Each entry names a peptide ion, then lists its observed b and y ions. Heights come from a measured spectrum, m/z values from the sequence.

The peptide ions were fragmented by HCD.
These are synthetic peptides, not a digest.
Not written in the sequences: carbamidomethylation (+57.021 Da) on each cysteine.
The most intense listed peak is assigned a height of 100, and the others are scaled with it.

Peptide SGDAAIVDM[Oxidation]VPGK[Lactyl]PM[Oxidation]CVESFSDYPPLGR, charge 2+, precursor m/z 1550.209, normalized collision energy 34
175.119 15 y_1
232.140 9 y_2
260.088 6 b_3
331.125 13 b_4
402.162 53 b_5
442.277 9 y_4
515.246 27 b_6
539.330 95 y_5
614.314 10 b_7
702.393 100 y_6
729.341 14 b_8
817.420 11 y_7
876.377 14 b_9
904.452 8 y_8
975.445 9 b_10
1051.521 9 y_9
1138.553 22 y_10
1267.595 16 y_11

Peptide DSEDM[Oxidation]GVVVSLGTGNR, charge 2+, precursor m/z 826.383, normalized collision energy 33
175.119 9 y_1
203.066 4 b_2
332.109 3 b_3
346.183 7 y_3
447.136 9 b_4
447.231 6 y_4
504.252 30 y_5
594.171 3 b_5
617.337 14 y_6
651.193 8 b_6
704.369 68 y_7
750.261 10 b_7
803.437 59 y_8
849.329 4 b_8
902.505 100 y_9
948.398 1 b_9
1001.574 14 y_10
1058.595 41 y_11
1205.631 4 y_12
1320.658 4 y_13

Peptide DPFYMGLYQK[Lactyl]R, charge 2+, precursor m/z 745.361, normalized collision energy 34
175.119 26 y_1
213.087 33 b_2
360.155 53 b_3
375.235 8 y_2
503.294 9 y_3
523.219 14 b_4
654.259 4 b_5
666.357 25 y_4
687.847 2 y_10(2+)
711.281 2 b_6
779.441 14 y_5
836.462 89 y_6
967.503 100 y_7
1130.566 70 y_8
1277.635 20 y_9

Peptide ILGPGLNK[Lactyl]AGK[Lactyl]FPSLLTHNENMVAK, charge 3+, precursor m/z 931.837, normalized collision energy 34
147.113 66 y_1
218.150 89 y_2
227.175 38 b_2
284.197 20 b_3
317.218 36 y_3
438.271 31 b_5
448.259 21 y_4
471.727 19 y_8(2+)
522.251 9 y_9(2+)
562.302 20 y_5
578.793 9 y_10(2+)
691.344 23 y_6
727.377 35 y_13(2+)
800.911 29 y_14(2+)
805.387 52 y_7
865.514 10 b_8
929.480 14 y_16(2+)
942.446 64 y_8
964.999 17 y_17(2+)
1043.494 68 y_9
1122.078 9 y_19(2+)
1156.578 45 y_10
1193.689 11 b_11
1269.662 11 y_11
1356.694 10 y_12
1453.747 100 y_13
1600.815 18 y_14

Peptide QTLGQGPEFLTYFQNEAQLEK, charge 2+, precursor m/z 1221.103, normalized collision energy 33
147.113 31 y_1
230.114 39 b_2
276.155 33 y_2
343.198 15 b_3
389.239 50 y_3
400.219 33 b_4
517.298 29 y_4
588.335 58 y_5
717.378 18 y_6
831.421 64 y_7
959.479 43 y_8
1106.548 76 y_9
1106.550 76 y_19(2+)
1269.611 79 y_10
1370.659 100 y_11
1483.743 47 y_12
1630.811 19 y_13

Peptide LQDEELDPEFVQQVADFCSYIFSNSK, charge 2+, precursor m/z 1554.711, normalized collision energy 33
147.113 34 y_1
234.145 16 y_2
242.150 57 b_2
348.188 22 y_3
357.177 46 b_3
435.220 71 y_4
486.219 15 b_4
582.288 100 y_5
615.262 37 b_5
695.372 42 y_6
728.346 21 b_6
843.373 28 b_7
858.436 15 y_7
945.468 24 y_8
1252.567 20 y_10
1367.594 19 y_11
1438.631 36 y_12

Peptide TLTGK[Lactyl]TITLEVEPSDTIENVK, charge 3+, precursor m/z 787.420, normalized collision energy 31
147.113 42 y_1
215.139 38 b_2
246.181 2 y_2
287.166 5 b_5(2+)
316.187 7 b_3
352.203 4 y_6(2+)
360.224 6 y_3
373.208 17 b_4
444.755 3 b_8(2+)
489.267 14 y_4
501.298 4 b_9(2+)
501.759 56 y_9(2+)
566.280 4 y_10(2+)
573.324 21 b_5
602.351 8 y_5
615.814 2 y_11(2+)
674.372 13 b_6
703.398 22 y_6
818.425 22 y_7
888.504 16 b_8
894.467 15 y_16(2+)
905.457 26 y_8
1001.588 13 b_9
1002.510 100 y_9
1107.573 9 b_20(2+)
1130.630 20 b_10
1230.621 8 y_11
1359.664 3 y_12

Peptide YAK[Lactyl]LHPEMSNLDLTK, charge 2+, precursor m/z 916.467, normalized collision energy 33
147.113 29 y_1
235.108 3 b_2
248.160 36 y_2
361.245 15 y_3
435.224 100 b_3
476.271 12 y_4
548.308 14 b_4
589.356 10 y_5
622.292 3 b_10(2+)
642.816 7 y_11(2+)
685.367 40 b_5
703.398 9 y_6
736.348 8 b_12(2+)
790.430 6 y_7
799.416 3 y_13(2+)
911.462 4 b_7
921.471 10 y_8
1042.503 4 b_8
1050.514 6 y_9
1129.535 6 b_9
1147.566 88 y_10
1243.578 13 b_10
1284.625 21 y_11
1356.662 5 b_11
1397.709 7 y_12
1471.689 23 b_12
1584.773 9 b_13

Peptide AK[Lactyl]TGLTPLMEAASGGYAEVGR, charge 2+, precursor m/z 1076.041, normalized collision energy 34
175.119 7 y_1
232.140 4 y_2
272.160 26 b_2
331.209 9 y_3
373.208 19 b_3
430.230 5 b_4
460.251 4 y_4
531.289 4 y_5
543.314 3 b_5
644.361 4 b_6
694.352 2 y_6
741.414 1 b_7
751.373 3 y_7
808.395 10 y_8
895.427 16 y_9
966.464 17 y_10
1037.501 23 y_11
1114.581 1 b_10
1166.544 21 y_12
1297.584 19 y_13
1410.668 7 y_14
1507.721 100 y_15
1608.769 19 y_16
1721.853 3 y_17
1778.874 6 y_18
1879.922 6 y_19